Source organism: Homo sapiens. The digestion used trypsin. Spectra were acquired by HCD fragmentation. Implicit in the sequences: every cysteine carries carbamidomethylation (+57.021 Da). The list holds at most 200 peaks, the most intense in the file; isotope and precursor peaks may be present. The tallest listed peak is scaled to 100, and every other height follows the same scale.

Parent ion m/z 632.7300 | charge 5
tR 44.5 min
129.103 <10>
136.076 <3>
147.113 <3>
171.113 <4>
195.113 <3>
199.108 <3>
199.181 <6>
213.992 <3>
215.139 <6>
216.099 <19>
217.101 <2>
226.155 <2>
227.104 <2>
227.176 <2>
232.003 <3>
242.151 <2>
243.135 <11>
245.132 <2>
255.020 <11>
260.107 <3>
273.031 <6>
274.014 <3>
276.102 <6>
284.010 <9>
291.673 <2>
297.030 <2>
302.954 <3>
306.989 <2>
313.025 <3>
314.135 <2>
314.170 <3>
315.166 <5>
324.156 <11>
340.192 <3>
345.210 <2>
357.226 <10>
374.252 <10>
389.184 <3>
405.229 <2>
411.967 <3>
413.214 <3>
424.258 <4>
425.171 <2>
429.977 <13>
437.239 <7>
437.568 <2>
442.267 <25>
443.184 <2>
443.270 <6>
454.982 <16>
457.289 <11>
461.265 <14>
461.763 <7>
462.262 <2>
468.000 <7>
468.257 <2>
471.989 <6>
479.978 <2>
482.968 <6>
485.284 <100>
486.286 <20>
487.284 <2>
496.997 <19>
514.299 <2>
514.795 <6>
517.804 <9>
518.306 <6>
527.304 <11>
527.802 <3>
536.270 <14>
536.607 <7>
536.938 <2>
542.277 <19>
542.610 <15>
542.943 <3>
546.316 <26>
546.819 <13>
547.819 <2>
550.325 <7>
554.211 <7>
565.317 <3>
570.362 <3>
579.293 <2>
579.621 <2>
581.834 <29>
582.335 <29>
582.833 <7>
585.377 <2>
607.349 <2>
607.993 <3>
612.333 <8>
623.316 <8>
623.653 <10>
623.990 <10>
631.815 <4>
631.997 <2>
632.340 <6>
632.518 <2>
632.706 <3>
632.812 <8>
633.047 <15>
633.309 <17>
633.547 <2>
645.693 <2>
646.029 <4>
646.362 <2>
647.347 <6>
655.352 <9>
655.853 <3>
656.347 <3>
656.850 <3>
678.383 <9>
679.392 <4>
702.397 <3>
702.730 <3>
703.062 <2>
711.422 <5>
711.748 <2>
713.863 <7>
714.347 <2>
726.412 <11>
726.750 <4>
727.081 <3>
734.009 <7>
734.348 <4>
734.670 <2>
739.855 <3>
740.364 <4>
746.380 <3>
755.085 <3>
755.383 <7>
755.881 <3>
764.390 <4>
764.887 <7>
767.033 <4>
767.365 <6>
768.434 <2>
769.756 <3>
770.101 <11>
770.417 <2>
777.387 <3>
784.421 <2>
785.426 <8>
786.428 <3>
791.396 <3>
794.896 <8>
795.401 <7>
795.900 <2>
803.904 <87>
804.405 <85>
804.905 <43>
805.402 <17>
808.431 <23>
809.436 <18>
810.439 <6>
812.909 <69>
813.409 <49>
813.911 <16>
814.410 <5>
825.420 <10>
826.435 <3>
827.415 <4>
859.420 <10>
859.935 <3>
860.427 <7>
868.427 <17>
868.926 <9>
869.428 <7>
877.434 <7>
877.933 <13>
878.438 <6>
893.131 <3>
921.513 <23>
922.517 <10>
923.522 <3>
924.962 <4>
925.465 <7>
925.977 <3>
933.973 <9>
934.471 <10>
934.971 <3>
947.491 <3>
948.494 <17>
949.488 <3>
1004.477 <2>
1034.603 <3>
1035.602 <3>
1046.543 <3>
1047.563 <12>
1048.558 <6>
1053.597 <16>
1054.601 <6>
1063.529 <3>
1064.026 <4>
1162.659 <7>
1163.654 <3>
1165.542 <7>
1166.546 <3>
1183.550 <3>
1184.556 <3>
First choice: RSLQPPELIGAMLEPTDEEPKEEKPPTK
Match confidence: very high
Mods: none | Theoretical neutral mass: 3158.6169 Da | Error: -1.0 ppm | Intensity explained: 65% | Bonds covered: 20 of 27 | Protein match: X antigen family member 2 (XAGE2, Q96GT9) | Protein positions: 15-42 | Organism: Homo sapiens | Neutral mass: 3158.614 Da
Labelled peaks:
b(4)+: 485.28
y(14)-H2O++: 803.90
y(14)-H2O++ isotope: 804.41
y(14)++: 812.91
y(14)++ isotope: 813.41
y(14)-H2O++ 2nd isotope: 804.91
b(11)++: 581.83
b(11)++ isotope: 582.34
b(10)++: 546.32
y(4)+: 442.27
b(8)+: 921.51
b(7)+: 808.43
b(4)+ isotope: 486.29
y(14)+++: 542.28
b(7)+ isotope: 809.44
y(15)-H2O++: 868.43
y(14)-H2O++ 3rd isotope: 805.40
y(9)+: 1053.60
y(14)++ 2nd isotope: 813.91
y(14)+++ isotope: 542.61
b(8)++: 461.27
b(10)++ isotope: 546.82
y(15)++ isotope: 877.93
internal-EL: 243.14
a(4)+: 457.29
internal-PPE: 324.16
y(9)++: 527.30
y(16)++ isotope: 934.47
b(3)+: 357.23
y(1)-H2O+: 129.10
b(8)+ isotope: 922.52
y(15)-H2O++ isotope: 868.93
y(16)++: 933.97
b(9)++: 517.80
internal-PKEEK: 612.33
b(11)++ 2nd isotope: 582.83
y(16)-NH3++: 925.47
y(12)++: 713.86
y(13)-H2O++: 755.38
internal-PPELI: 550.33
internal-PPEL: 437.24
b(8)++ isotope: 461.76
b(11)+: 1162.66
y(15)-H2O++ 2nd isotope: 869.43
y(15)++: 877.43
y(9)+ isotope: 1054.60
b(9)++ isotope: 518.31
y(4)+ isotope: 443.27
b(7)+ 2nd isotope: 810.44
b(12)++: 647.35
internal-LI-CO: 199.18
internal-EL-CO: 215.14
y(15)++ 2nd isotope: 878.44
y(14)++ 3rd isotope: 814.41
y(16)-H2O++: 924.96
y(19)++ isotope: 1064.03
y(4)-H2O+: 424.26
y(13)++: 764.39
internal-IG: 171.11
internal-PT: 199.11
internal-GAM: 260.11
y(16)++ 2nd isotope: 934.97
y(9)++ isotope: 527.80
internal-PP: 195.11
b(9)+: 1034.60
b(9)+ isotope: 1035.60
b(7)-NH3+: 791.40
b(6)++: 340.19
y(19)++: 1063.53
y(11)++: 656.35
y(14)+++ 2nd isotope: 542.94
b(8)+ 2nd isotope: 923.52
y(13)-H2O++ isotope: 755.88
b(5)-NH3+: 565.32
y(11)++ isotope: 656.85
y(5)+: 570.36
y(1)+: 147.11
b(11)+ isotope: 1163.65
internal-PTD: 314.14
internal-PK: 226.16
internal-LI: 227.18
internal-LQ: 242.15
internal-ML: 245.13
b(8)++ 2nd isotope: 462.26
internal-PPELIG: 607.35
y(3)+: 345.21
b(4)-NH3+: 468.26
internal-PE: 227.10
b(5)++: 291.67